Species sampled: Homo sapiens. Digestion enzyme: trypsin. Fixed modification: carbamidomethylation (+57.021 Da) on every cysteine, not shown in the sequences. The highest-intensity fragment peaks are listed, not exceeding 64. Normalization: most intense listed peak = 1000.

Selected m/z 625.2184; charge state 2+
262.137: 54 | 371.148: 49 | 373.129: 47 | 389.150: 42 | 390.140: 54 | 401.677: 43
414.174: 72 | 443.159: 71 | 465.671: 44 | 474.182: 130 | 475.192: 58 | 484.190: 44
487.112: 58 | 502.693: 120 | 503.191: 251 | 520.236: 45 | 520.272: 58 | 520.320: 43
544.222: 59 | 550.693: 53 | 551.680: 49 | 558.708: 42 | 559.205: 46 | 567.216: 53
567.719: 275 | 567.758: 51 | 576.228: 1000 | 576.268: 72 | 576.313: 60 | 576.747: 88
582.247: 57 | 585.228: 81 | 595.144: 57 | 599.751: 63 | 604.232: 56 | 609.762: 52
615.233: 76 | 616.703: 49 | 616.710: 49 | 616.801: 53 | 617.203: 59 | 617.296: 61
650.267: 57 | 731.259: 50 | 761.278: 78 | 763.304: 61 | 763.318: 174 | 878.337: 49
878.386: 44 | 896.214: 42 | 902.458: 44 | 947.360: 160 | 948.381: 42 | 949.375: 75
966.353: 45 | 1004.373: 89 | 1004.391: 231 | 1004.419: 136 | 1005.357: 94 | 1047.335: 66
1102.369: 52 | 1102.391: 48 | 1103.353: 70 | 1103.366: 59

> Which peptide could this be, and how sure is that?
FGS[Phospho]DNEEEDK [0.99]

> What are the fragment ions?
y2 at 262.14, y6 at 763.30, y7 at 878.34, y9 at 1102.37, y9(2+) at 551.68, y8-98 at 947.36, y8-98(2+) at 474.18, y9-98 at 1004.37, y9-98(2+) at 502.69, b4-98 at 389.15, b5-98 at 503.19, b7-98 at 761.28, b9-98 at 1005.36, precursor-98(2+) at 576.23, precursor-17(2+) at 616.70, precursor-17(2+) isotope at 617.20, y9 isotope at 1103.37

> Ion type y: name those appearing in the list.
y2, y6, y7 and y9.

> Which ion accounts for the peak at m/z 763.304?
Ion: y6. m/z: 763.304. Corresponds to the last 6 residues (NEEEDK), charge 1+.

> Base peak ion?
At m/z 576.228: precursor-98(2+), corresponding to the whole peptide after loss of phosphoric acid.